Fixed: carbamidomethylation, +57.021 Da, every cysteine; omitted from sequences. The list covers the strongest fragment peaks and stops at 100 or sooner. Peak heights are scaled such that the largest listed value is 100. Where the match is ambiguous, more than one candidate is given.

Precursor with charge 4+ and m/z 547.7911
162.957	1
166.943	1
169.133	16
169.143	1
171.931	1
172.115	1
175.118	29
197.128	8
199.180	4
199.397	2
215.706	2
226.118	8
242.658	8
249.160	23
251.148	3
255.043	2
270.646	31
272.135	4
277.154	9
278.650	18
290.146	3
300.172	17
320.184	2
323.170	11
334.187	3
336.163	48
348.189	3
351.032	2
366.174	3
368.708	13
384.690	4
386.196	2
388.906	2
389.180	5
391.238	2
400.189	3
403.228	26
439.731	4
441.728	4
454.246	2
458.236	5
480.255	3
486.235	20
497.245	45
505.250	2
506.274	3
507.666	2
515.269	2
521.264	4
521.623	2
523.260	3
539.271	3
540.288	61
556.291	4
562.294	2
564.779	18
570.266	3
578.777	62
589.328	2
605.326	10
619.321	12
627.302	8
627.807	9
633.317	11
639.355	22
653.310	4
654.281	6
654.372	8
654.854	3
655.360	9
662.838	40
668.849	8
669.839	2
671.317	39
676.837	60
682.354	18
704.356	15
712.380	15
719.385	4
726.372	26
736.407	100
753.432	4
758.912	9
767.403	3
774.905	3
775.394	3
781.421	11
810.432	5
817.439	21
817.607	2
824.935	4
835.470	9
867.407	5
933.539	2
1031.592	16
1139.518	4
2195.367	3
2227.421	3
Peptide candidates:
  DQRRDPPQYPVVPVHLDR at M+1 (90%)
Modifications: none; Calculated mass: 2186.1345 Da; Share of listed intensity explained: 70%; Bonds covered: 14 of 17; Source protein: Non-secretory ribonuclease (RNASE2, P10153); Protein's organism: Homo sapiens; Neutral mass: 2187.135 Da (M+1 peak); Residues the ladder does not order: D1-R3, P7-Q8
Assignments: 175.118 [y1] | 290.146 [y2] | 403.228 [y3] | 540.288 [y4] | 270.646 [y4 2+] | 639.355 [y5] | 320.184 [y5 2+] | 736.407 [y6] | 368.708 [y6 2+] | 835.470 [y7] | 1031.592 [y9] | 758.912 [y13 2+] | 506.274 [y13 3+] | 400.189 [b3] | 556.291 [b4] | 278.650 [b4 2+] | 671.317 [b5] | 336.163 [b5 2+] | 384.690 [b6 2+] | 497.245 [b8 2+] | 578.777 [b9 2+] | 627.302 [b10 2+] | 676.837 [b11 2+] | 726.372 [b12 2+] | 774.905 [b13 2+] | 272.135 [y2-H2O] | 386.196 [y3-NH3] | 523.260 [y4-NH3] | 719.385 [y6-NH3] | 539.271 [b4-NH3] | 653.310 [b5-H2O] | 1139.518 [b9-NH3] | 570.266 [b9-NH3 2+] | 169.133 [internal PV-CO] | 197.128 [internal PV] | 226.118 [internal PQ] | 251.148 [internal HL] | 323.170 [internal PPQ] | 334.187 [internal PVH] | 366.174 [internal HLD] | 389.180 [internal PQY] | 486.235 [internal PPQY] | 562.294 [internal PVHLD] | 682.354 [internal PPQYPV] | 627.807 [b10 2+ isotope]

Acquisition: Organism: Homo sapiens. Conditions of this sample: material: urine; method: MStern blot, Q Exactive, 75 min gradient, DDA. Protein cleavage by trypsin. Dissociation method: HCD.